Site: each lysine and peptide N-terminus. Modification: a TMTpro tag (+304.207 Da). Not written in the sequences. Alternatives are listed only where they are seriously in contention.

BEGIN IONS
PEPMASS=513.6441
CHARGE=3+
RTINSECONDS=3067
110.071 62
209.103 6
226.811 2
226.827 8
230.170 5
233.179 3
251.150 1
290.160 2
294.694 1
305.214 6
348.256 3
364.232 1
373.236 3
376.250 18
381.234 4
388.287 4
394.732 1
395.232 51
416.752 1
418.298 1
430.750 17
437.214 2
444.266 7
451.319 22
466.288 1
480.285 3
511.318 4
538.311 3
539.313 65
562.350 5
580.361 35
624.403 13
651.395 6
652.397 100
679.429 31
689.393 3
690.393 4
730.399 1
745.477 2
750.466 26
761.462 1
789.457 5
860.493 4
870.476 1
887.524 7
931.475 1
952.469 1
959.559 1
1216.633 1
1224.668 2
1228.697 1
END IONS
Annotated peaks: 652.397: b3 | 539.313: b2 | 110.071: Imm-H | 395.232: b4++ | 580.361: y2 | 679.429: y3 | 750.466: y4 | 451.319: y1 | 376.250: b1 | 430.750: b5++ | 624.403: a3 | 444.266: y5++ | 887.524: y5 | 305.214: tag ion | 209.103: int HA | 562.350: y2-H2O | 789.457: b4 | 511.318: a2 | 860.493: b5 | 480.285: b6++ | 348.256: a1 | 437.214: int HAVE | 959.559: b6 | 761.462: a4 | 251.150: int IH
Assignment: AYIHAVEK 0.99
Modified residues: only the fixed ones
Chemical formula: C59[13C]14H117N13[15N]4O18
Calculated mass: 1537.9114 Da
Intensity explained: 88%
Bond coverage: 7 of 7
Protein: Large ribosomal subunit protein bL20 (rplT, Q6MMK3)
Species: Bdellovibrio bacteriovorus
Precursor neutral mass: 1537.910 Da

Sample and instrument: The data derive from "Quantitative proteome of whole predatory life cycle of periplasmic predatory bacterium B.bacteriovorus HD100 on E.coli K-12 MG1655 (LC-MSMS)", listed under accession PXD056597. Organism of origin: Bdellovibrio bacteriovorus HD100. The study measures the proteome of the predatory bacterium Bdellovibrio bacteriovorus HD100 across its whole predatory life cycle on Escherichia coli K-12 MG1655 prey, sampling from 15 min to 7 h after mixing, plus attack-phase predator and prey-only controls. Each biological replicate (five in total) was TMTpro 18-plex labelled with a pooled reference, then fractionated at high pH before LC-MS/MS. Experimental condition: strain: HD100 and K-12 MG1655; material: cell pellet; genotype: wild type; medium: Ca/HEPES buffer. The proteins were cleaved with trypsin. The peptides were measured on Orbitrap Fusion Lumos.